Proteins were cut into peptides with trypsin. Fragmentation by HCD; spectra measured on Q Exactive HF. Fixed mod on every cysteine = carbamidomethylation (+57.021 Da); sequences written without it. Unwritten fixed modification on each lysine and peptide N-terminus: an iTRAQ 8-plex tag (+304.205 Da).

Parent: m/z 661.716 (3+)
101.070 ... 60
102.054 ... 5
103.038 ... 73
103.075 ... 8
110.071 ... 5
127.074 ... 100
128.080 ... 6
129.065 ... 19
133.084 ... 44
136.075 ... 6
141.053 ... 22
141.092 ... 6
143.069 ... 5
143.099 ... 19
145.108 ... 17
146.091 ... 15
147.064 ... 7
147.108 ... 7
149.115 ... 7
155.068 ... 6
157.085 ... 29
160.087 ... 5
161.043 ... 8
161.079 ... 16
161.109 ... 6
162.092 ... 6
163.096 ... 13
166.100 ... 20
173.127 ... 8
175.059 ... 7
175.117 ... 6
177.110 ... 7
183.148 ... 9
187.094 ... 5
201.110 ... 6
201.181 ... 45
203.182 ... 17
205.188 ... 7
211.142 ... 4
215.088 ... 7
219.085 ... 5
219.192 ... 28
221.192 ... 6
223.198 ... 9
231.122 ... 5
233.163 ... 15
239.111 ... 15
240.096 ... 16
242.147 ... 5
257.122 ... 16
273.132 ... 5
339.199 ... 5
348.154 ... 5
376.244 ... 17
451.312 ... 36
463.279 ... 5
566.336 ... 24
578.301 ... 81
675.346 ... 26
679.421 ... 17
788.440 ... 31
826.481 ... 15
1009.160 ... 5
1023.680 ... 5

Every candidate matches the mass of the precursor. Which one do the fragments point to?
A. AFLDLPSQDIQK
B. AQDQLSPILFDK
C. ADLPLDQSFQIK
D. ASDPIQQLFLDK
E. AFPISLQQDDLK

Choose D, ASDPIQQLFLDK.

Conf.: almost certain
Marked peaks:
- b3, 578.301
- immonium Q, 101.070
- y1, 451.312
- b5, 788.440
- b4, 675.346
- y2, 566.336
- b1, 376.244
- y3, 679.421
- y4, 826.481
- int(PIQ), 339.199
- b2, 463.279